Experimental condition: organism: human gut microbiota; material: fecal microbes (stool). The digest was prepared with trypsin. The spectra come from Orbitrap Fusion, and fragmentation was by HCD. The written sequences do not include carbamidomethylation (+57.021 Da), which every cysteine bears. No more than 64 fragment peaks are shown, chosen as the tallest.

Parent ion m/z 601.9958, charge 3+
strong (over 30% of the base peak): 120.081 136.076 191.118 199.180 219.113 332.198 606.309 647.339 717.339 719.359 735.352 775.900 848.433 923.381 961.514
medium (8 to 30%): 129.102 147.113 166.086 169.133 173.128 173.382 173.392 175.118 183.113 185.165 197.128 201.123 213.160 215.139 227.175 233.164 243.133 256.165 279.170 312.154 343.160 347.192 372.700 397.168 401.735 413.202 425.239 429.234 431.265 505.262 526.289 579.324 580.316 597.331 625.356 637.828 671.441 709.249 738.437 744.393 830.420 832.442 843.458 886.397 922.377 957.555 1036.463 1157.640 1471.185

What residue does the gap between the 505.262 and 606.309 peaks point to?
Gap: 101.047 | Match: threonine (T) | Residue mass: 101.048

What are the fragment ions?
Imm-F = 120.081; y1-H2O = 129.102; y1 = 147.113; int(PV-CO) = 169.133; int(VT-CO) = 173.128; int(VT-H2O) = 183.113; int(IV-CO) = 185.165; a2 = 191.118; int(PV) = 197.128; int(LL-CO) = 199.180; int(VT) = 201.123; int(IV) = 213.160; int(LE-CO) = 215.139; b2 = 219.113; int(LL) = 227.175; int(LE) = 243.133; int(DPV) = 312.154; b3 = 332.198; y3 = 347.192; int(VTDP) = 413.202; int(DPVL) = 425.239; int(IVTD) = 429.234; b4 = 431.265; y5 = 505.262; y11 2+ = 579.324; y6 = 606.309; b6 = 647.339; y7-H2O = 717.339; y7 = 735.352; b7 = 744.393; y8-H2O = 830.420; b8 = 843.458; y8 = 848.433; y9 = 961.514; y11 = 1157.640

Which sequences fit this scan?
AFIVTDPVLLETGTAEK
Assignment confidence: very high, 99%

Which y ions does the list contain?
y1, y3, y5, y6, y7, y8, y9 and y11.

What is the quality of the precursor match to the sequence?
theoretical_mz=601.9961; error=-0.6 ppm.

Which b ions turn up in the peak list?
b2, b3, b4, b6, b7 and b8.